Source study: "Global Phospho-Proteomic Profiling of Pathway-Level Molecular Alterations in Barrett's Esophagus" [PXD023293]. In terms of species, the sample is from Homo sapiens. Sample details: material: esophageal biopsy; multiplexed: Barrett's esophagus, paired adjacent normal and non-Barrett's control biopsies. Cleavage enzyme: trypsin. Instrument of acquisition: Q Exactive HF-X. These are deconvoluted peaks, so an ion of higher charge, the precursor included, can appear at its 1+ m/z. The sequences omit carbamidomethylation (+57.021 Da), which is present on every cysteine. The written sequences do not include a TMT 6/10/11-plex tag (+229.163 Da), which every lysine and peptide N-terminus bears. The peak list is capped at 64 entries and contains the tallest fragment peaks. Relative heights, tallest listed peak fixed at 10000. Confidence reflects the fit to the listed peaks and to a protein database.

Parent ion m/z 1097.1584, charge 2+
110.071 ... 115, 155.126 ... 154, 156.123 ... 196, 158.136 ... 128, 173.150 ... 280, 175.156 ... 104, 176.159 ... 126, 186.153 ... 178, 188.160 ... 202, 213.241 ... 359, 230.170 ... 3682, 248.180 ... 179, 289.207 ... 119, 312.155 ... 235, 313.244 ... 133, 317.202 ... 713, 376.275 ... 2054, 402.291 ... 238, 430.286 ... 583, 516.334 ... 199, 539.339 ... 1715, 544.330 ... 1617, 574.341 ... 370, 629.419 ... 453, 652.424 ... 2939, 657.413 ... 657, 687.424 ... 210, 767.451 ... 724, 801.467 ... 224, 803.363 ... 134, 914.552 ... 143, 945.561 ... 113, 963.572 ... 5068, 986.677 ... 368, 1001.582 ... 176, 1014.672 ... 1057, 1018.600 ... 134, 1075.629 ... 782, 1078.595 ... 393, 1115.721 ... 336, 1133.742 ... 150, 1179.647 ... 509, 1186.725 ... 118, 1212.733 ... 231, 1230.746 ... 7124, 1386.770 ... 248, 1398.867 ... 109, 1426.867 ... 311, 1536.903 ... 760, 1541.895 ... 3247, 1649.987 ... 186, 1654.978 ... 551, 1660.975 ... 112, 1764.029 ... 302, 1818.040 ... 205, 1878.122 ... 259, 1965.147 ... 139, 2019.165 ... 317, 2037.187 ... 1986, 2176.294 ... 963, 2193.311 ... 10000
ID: SLNIKTDPVDIYK [confident, 99%]
Mods: only the fixed ones | Chemical formula: C92[13C]12H172N19[15N]3O28 | Monoisotopic mass: 2192.3025 Da | Precursor mass error: -0.1 ppm | Order not shown by the fragments: P8-V9
Peaks accounted for:
| m/z | ion |
|---|---|
| 230.17 | whole tag |
| 289.21 | a1 |
| 312.16 | internal DPV |
| 317.20 | b1 |
| 376.28 | y1 |
| 402.29 | a2 |
| 430.29 | b2 |
| 516.33 | a3 |
| 539.34 | y2 |
| 544.33 | b3 |
| 574.34 | internal KTD |
| 629.42 | a4 |
| 652.42 | y3 |
| 657.41 | b4 |
| 687.42 | internal IKTD |
| 767.45 | y4 |
| 945.56 | y6-H2O |
| 963.57 | y6 |
| 986.68 | a5 |
| 1014.67 | b5 |
| 1078.60 | y7 |
| 1115.72 | b6 |
| 1179.65 | y8 |
| 1212.73 | b7-H2O |
| 1230.75 | b7 |
| 1398.87 | a9 |
| 1426.87 | b9 |
| 1536.90 | y9 |
| 1541.90 | b10 |
| 1649.99 | y10 |
| 1654.98 | b11 |
| 1764.03 | y11 |
| 1818.04 | b12 |
| 2193.31 | precursor |